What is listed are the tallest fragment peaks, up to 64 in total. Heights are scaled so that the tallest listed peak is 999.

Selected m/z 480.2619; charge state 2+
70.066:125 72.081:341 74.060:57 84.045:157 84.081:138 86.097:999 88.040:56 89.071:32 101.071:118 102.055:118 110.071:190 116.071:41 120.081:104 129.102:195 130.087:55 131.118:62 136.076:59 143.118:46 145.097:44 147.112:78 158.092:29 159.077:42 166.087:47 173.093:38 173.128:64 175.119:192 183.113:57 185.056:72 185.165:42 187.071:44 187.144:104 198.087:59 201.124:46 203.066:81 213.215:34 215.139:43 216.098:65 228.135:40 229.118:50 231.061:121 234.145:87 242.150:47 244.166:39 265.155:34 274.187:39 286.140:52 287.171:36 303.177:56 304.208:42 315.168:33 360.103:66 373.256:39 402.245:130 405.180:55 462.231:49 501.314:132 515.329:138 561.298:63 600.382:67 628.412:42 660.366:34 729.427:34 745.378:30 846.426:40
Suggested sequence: TEENIVVR, 0.35; or TIIVEDNR, 0.30; or another sequence or form, 0.35
Peaks accounted for, taking the likeliest candidate: 175.119 is y1 | 274.187 is y2 | 373.256 is y3 | 600.382 is y5 | 729.427 is y6 | 158.092 is y1-NH3 | 74.060 is a1 | 72.081 is immonium V | 84.045 is immonium E-H2O | 86.097 is immonium L/I | 102.055 is immonium E

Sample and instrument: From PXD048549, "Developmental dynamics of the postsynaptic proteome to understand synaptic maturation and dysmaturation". Organisms in this study: Callithrix jacchus and Mus musculus. The sample: health: normal; time: adult; extract: postsynaptic density fraction. The digest was prepared with trypsin. Instrument: Q Exactive HF-X (fragmentation by HCD).